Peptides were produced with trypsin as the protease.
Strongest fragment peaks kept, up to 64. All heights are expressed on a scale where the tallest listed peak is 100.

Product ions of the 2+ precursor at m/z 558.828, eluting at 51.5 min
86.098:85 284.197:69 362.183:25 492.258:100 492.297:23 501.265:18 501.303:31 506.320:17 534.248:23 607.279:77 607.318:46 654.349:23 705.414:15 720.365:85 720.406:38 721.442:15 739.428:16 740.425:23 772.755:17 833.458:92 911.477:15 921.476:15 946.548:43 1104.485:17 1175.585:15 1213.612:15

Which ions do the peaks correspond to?
492.258	y4
607.279	y5
720.365	y6
833.458	y7
946.548	y8
284.197	b3
86.098	imm L/I

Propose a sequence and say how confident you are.
1) GIILIDGYPR | 0.99

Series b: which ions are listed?
b3.

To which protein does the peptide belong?
Adenylate kinase (adk, P56104, Helicobacter pylori), residues 82 to 91.